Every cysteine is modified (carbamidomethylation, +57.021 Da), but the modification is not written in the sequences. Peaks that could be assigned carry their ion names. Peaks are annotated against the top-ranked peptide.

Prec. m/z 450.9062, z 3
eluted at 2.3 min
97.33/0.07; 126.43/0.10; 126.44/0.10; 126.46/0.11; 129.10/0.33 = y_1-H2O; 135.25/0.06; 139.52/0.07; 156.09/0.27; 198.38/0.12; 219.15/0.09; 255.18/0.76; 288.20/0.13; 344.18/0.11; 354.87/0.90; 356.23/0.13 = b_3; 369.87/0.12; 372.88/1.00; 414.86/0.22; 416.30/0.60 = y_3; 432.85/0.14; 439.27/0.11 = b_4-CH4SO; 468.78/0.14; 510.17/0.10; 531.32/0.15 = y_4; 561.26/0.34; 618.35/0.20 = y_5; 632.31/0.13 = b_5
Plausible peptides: {"KNLM[Oxidation]ETSDIRK": "high, 99%"}
Elemental formula: C55H99N17O20S | Error: -0.4 ppm | Cleavages seen: 5 of 10 | Protein match: Fatty acid synthase subunit alpha (SMACR_00841, A0A8S8ZM27) | Location: 470-480 | Observed mass: 1349.697 Da

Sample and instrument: The material is from Sordaria macrospora. Recorded for this sample: strain: R19027 (wild type); genotype: wild type; genome: PRJNA391581; material: mycelium; time: 7 days; medium: BMM liquid medium; method: trypsin digestion, pH 8. enzyme=trypsin.